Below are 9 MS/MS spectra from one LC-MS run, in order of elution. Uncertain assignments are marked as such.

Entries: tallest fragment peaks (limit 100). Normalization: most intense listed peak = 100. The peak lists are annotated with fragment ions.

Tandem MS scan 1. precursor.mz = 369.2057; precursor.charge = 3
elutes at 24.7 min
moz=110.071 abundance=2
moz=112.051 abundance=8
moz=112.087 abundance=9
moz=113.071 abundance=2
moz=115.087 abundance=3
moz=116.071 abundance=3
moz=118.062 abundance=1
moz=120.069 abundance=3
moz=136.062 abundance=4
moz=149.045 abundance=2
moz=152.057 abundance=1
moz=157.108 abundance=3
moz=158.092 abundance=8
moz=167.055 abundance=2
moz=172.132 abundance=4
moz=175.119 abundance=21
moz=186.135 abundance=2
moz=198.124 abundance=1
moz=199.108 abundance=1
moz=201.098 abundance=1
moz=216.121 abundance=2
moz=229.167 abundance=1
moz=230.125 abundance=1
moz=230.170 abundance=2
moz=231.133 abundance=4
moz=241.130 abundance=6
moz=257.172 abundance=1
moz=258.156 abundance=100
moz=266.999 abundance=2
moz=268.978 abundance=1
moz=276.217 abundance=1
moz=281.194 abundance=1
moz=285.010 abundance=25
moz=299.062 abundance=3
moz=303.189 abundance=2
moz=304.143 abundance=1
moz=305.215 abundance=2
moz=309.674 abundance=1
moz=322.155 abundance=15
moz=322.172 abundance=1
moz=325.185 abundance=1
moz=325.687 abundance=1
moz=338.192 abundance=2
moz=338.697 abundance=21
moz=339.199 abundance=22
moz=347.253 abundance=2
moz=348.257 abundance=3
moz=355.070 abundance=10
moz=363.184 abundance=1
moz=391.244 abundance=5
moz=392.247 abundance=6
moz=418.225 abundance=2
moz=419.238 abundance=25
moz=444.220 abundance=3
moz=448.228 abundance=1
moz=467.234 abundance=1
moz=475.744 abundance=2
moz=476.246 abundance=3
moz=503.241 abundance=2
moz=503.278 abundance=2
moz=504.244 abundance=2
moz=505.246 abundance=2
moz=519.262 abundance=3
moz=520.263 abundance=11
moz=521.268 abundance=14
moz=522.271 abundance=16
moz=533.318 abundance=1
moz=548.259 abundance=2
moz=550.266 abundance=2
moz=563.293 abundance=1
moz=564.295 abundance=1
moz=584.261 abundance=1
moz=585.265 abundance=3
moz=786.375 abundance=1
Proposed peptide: no reliable match

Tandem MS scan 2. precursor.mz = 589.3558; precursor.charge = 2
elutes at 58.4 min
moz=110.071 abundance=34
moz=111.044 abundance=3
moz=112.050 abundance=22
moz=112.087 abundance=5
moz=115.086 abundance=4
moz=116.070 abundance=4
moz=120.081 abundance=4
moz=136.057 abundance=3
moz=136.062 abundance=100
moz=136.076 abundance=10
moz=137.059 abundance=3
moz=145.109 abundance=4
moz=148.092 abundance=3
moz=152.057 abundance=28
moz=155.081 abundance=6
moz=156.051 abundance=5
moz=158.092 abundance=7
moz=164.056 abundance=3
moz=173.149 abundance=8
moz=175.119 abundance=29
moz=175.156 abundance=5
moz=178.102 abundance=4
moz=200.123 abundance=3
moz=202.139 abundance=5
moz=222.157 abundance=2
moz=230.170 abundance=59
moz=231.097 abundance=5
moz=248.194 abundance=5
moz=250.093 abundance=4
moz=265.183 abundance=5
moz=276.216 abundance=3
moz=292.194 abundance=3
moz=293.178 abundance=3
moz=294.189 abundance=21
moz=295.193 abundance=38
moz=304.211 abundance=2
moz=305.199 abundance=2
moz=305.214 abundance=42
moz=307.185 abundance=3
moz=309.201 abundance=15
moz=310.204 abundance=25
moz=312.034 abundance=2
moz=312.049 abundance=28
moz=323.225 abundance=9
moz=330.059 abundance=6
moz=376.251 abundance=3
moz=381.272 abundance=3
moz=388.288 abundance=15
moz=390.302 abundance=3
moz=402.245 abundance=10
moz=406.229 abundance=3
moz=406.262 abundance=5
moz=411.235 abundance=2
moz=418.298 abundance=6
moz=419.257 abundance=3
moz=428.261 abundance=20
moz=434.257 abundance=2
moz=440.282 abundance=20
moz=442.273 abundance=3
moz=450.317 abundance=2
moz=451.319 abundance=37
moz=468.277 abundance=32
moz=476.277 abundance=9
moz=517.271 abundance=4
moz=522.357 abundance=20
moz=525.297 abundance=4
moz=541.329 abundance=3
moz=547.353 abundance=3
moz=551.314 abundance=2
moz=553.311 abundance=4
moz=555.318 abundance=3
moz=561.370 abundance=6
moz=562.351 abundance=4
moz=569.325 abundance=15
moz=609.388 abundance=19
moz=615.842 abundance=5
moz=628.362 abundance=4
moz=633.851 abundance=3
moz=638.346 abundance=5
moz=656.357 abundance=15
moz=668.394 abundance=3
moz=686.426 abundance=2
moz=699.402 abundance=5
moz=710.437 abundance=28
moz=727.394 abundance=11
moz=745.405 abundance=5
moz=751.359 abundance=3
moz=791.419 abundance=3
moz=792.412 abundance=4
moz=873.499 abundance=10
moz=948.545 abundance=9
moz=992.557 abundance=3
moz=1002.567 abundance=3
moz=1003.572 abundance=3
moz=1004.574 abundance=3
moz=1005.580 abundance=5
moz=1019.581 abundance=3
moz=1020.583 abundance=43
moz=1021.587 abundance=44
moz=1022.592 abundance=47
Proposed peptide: no reliable match

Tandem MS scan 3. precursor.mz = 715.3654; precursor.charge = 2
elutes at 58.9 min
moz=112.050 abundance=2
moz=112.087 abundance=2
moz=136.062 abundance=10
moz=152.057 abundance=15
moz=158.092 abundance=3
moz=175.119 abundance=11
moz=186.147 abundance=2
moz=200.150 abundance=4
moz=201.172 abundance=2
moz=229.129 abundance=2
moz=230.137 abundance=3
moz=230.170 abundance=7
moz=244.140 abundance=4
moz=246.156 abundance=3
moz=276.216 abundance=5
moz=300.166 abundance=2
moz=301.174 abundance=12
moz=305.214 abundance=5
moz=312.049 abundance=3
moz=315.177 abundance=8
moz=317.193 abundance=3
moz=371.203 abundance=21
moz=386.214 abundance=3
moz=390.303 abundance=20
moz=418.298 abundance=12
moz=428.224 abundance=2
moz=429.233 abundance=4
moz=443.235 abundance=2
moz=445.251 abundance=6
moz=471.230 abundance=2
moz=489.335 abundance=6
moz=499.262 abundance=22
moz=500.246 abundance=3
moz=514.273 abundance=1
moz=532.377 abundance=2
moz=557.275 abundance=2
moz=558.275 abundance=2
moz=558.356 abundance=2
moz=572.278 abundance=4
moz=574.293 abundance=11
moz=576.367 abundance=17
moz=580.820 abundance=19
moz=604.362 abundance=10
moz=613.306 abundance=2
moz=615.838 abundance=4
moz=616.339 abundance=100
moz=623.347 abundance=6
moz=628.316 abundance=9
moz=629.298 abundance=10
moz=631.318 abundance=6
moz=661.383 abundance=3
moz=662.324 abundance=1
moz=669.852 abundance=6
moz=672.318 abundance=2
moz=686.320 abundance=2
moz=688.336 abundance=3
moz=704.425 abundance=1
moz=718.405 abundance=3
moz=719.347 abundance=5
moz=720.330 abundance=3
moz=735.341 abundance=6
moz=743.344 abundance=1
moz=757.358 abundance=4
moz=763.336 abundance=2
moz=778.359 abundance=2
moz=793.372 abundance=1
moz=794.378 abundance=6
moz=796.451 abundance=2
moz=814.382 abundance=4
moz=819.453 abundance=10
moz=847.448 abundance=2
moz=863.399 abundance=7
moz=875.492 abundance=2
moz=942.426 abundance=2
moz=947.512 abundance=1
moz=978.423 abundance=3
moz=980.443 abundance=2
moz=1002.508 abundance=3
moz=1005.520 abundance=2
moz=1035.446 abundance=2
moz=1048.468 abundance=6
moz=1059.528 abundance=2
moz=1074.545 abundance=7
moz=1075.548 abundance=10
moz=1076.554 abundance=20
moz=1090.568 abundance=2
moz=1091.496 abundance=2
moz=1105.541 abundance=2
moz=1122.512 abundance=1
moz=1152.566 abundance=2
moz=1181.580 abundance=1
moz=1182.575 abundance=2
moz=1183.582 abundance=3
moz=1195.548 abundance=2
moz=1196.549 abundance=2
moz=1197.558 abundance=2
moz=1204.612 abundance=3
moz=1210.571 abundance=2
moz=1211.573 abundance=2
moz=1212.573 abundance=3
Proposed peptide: not identified

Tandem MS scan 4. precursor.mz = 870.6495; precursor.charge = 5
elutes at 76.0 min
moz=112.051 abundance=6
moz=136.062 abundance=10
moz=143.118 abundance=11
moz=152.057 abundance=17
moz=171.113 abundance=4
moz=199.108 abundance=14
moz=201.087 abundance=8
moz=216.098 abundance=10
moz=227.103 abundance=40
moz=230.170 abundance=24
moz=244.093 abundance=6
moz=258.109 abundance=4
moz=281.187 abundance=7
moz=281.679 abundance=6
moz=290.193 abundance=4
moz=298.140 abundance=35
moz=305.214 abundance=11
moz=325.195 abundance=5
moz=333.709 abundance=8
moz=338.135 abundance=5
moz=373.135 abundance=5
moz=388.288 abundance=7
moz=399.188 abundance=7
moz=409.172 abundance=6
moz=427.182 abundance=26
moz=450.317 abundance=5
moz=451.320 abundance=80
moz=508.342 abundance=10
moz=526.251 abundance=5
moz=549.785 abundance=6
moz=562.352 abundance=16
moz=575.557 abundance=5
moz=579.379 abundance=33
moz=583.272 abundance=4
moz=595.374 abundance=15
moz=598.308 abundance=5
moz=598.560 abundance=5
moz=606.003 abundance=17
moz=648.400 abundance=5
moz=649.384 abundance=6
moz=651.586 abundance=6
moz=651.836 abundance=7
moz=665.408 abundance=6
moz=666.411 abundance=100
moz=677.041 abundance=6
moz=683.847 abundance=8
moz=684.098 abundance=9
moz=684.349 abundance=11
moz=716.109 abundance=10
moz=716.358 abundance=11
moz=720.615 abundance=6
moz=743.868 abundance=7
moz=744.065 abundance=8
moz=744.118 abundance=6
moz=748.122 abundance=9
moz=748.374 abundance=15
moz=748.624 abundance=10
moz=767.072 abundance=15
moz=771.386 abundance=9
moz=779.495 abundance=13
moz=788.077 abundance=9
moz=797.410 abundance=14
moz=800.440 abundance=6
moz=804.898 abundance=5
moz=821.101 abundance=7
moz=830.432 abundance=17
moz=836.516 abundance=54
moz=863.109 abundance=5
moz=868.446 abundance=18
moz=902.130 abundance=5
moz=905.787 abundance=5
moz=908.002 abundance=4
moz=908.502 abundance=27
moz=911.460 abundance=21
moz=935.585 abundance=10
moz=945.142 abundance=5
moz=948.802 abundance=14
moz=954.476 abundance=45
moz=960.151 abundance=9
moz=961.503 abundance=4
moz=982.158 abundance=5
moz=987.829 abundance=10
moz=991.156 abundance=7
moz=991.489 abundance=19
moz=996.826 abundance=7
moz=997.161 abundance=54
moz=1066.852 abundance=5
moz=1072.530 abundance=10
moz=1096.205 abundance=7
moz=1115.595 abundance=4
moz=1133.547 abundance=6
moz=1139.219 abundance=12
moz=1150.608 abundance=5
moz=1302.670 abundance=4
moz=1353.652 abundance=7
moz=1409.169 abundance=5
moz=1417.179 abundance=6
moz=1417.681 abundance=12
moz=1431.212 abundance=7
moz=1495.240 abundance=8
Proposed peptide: no peptide assigned

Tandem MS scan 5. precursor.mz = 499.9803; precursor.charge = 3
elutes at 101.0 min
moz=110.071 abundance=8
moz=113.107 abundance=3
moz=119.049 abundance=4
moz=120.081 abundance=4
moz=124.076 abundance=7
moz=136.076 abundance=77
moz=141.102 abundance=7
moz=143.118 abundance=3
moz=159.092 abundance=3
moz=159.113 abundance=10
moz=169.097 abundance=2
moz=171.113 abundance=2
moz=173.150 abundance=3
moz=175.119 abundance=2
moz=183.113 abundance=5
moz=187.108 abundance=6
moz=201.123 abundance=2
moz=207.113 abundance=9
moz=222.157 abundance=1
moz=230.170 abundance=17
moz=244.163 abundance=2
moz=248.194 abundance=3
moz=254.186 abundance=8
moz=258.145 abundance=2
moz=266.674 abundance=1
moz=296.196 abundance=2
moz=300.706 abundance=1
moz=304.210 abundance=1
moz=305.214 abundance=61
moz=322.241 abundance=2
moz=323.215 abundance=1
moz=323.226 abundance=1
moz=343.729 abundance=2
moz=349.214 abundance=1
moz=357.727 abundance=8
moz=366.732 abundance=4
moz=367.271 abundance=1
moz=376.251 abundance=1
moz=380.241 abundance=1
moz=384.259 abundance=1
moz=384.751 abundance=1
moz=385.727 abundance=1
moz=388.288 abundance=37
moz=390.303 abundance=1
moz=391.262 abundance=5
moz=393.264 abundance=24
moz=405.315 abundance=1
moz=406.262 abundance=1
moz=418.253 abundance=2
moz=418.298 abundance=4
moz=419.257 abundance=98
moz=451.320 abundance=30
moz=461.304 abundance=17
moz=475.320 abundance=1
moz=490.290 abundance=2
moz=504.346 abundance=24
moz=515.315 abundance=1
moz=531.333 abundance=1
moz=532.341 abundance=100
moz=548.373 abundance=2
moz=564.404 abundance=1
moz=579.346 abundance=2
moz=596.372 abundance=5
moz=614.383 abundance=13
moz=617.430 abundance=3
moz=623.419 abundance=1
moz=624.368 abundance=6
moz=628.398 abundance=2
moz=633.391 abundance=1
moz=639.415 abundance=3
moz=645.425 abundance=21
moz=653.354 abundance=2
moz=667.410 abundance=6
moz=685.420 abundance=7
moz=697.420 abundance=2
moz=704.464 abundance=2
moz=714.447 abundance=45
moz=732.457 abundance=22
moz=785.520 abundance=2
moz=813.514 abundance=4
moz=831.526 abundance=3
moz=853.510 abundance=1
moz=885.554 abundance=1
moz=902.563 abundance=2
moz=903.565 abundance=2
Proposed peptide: no confident match

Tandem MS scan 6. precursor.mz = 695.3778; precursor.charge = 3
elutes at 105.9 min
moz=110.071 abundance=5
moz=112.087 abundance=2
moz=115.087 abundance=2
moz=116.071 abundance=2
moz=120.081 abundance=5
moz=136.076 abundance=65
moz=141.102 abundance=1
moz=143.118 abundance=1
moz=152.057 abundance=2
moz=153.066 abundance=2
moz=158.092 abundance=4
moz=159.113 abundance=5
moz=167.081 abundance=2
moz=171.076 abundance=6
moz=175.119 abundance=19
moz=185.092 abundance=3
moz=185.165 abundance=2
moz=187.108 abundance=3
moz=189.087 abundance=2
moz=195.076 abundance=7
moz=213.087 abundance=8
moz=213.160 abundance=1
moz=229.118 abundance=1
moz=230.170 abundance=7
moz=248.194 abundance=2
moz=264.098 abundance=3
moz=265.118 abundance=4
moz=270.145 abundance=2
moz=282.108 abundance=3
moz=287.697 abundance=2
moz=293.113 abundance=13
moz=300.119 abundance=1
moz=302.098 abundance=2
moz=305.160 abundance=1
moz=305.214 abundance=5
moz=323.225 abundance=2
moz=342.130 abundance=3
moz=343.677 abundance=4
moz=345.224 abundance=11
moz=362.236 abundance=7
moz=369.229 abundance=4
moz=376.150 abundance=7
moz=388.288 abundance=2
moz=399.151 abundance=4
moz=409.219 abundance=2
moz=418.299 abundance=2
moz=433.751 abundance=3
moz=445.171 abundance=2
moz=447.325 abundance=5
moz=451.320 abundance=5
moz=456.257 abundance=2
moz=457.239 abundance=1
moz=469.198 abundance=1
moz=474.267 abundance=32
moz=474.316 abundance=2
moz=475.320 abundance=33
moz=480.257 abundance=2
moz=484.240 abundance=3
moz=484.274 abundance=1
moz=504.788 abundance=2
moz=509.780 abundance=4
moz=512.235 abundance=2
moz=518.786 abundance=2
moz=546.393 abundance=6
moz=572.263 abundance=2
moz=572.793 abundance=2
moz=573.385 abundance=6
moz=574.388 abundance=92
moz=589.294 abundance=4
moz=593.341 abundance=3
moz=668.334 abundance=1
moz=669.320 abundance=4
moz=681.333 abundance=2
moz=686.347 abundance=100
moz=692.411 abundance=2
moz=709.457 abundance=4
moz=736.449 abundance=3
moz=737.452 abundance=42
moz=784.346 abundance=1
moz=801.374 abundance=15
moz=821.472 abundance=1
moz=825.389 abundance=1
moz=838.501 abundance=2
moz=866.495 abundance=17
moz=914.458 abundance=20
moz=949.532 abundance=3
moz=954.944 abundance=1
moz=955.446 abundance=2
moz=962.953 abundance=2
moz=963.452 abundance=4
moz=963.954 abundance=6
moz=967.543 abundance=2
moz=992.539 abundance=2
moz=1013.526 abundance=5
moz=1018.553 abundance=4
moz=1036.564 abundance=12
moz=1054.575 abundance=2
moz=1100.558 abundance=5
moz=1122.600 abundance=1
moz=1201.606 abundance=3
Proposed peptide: none found

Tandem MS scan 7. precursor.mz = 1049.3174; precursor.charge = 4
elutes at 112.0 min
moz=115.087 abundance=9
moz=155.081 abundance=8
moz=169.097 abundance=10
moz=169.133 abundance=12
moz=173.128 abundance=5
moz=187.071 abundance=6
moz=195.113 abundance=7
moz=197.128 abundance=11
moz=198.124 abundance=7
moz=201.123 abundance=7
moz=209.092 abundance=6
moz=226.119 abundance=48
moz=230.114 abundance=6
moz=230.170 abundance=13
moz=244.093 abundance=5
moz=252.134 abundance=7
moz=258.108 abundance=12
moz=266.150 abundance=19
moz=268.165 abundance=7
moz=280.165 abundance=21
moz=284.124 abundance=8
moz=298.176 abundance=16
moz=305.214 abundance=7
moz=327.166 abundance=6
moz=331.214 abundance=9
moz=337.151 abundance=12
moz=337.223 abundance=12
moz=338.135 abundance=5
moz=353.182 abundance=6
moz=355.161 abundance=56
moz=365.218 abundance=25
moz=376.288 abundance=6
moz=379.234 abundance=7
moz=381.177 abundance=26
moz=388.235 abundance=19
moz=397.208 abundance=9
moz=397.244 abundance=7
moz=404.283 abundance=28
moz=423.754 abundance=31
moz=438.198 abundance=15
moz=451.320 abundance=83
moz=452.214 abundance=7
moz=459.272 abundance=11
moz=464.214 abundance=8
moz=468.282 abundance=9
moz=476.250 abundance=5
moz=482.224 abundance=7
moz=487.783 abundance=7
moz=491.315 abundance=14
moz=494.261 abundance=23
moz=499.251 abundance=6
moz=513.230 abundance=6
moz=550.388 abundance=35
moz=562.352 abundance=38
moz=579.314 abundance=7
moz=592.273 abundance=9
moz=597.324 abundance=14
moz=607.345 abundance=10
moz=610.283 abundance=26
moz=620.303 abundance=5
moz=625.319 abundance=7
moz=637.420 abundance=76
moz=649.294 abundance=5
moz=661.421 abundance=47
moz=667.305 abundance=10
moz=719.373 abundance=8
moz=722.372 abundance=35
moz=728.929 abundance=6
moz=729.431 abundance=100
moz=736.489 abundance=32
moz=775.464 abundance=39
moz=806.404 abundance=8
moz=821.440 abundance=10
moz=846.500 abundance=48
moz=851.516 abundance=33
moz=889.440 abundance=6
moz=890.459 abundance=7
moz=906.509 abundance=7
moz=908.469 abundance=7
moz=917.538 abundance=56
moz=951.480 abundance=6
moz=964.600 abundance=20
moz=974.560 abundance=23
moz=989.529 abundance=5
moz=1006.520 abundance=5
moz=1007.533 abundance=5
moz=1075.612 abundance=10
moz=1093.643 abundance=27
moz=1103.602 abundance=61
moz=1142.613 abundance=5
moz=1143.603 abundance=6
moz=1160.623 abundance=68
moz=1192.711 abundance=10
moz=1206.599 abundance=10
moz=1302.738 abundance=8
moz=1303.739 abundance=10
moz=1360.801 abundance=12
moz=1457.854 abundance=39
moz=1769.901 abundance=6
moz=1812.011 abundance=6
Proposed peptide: unassigned

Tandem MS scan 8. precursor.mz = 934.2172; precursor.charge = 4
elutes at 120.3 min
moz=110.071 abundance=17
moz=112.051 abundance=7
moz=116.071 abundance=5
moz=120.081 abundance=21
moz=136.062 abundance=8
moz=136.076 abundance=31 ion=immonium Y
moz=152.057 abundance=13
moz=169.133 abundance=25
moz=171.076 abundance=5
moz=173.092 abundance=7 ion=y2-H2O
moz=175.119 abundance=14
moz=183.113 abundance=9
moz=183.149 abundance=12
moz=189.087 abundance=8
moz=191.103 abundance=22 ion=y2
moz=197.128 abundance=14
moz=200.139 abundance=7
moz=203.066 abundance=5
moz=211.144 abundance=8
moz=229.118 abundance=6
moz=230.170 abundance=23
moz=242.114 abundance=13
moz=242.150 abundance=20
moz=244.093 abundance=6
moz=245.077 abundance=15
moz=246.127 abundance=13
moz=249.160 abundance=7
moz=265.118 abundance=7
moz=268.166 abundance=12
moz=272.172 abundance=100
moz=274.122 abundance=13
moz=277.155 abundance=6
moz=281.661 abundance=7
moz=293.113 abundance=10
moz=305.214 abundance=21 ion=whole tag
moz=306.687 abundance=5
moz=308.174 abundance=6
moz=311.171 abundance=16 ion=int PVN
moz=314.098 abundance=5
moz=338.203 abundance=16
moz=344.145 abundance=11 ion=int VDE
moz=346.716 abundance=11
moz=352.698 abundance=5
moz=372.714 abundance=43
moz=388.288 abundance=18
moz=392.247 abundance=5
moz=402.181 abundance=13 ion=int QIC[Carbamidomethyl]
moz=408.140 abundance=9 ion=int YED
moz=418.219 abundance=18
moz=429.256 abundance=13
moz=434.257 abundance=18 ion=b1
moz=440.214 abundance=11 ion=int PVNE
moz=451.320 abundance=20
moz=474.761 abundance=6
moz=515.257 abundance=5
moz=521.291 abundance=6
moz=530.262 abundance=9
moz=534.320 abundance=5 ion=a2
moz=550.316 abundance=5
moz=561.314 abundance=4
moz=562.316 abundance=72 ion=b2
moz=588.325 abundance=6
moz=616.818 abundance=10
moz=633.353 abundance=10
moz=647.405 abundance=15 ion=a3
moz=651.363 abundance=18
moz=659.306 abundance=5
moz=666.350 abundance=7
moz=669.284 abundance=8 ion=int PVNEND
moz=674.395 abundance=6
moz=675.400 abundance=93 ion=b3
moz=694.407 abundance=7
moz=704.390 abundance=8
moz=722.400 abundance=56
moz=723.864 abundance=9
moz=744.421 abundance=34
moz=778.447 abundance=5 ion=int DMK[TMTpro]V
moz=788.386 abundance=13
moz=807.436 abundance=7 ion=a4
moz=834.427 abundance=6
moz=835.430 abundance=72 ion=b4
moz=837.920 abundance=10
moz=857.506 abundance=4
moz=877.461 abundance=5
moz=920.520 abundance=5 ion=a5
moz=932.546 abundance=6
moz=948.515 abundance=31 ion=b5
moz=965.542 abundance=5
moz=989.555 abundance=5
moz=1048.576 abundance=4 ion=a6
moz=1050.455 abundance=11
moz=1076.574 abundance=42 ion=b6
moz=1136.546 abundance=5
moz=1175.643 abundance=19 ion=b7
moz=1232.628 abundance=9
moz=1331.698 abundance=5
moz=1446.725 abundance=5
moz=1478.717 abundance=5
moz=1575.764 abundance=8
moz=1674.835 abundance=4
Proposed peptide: [TMTpro]-EQIC[Carbamidomethyl]LQVPVNENDMK[TMTpro]VDEVLYEDSSTA
Confidence: fairly high
Other possibilities: none
Likely also present: [TMTpro]-SGTTAPLGFDEMEVEIQTVK[TMTpro]TEEDQDPR, 4+, precursor 933.47. Ions: y1 175.12, y2 272.17, y4 515.26, b3 550.32, b4 651.36, b5 722.40, b8 989.56

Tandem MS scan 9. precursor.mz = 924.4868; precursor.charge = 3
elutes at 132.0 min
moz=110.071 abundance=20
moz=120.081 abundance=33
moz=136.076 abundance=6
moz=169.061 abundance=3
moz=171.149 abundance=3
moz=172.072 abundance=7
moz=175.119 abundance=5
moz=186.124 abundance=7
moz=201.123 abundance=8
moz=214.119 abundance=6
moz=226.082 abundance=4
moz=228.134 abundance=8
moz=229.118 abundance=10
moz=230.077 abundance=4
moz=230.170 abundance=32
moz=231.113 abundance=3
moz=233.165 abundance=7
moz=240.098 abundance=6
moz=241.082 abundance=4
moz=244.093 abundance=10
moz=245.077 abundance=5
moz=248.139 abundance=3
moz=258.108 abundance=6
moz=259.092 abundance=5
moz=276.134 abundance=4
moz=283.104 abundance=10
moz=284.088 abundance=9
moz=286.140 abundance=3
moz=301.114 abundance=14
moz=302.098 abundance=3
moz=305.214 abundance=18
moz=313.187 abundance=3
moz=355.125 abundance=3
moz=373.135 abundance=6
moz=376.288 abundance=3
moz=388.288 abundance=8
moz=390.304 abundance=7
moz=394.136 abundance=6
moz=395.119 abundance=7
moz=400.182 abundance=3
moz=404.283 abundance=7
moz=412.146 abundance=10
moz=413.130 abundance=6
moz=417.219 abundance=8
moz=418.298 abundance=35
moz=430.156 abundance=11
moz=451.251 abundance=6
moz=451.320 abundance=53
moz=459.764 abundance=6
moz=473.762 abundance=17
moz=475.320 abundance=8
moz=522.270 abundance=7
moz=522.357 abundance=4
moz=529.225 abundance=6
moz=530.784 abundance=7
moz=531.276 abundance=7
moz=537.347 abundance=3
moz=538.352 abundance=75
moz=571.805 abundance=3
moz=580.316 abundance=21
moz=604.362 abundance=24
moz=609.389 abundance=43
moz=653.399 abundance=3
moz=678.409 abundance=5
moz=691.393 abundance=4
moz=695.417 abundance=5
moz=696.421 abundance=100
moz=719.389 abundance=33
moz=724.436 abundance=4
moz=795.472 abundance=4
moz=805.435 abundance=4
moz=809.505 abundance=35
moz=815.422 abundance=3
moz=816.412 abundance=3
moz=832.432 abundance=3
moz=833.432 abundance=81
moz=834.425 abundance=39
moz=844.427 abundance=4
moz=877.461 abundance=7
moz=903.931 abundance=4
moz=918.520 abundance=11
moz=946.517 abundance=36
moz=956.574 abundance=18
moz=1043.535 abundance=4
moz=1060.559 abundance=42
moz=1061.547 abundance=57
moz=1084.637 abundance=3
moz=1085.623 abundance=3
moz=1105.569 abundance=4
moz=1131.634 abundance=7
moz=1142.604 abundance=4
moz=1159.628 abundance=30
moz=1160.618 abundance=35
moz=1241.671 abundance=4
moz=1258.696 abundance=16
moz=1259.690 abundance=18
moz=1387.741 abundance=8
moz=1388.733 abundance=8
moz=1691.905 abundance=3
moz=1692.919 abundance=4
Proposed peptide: unassigned
Several fragments fit a peptide of similar m/z: [TMTpro]-VTGEADVEFATHEDAVAAMAK[TMTpro], 3+, precursor 924.14. Ions: y1 451.32, y2 522.36, y3 653.40, b4 691.39, y4 724.44, y5 795.47, b6 877.46, b8 1105.57

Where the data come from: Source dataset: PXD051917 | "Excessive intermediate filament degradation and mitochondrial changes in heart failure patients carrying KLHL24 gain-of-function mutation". organism=Homo sapiens. Proteins were digested with trypsin. How were the spectra acquired? On Orbitrap Exploris 480, using HCD.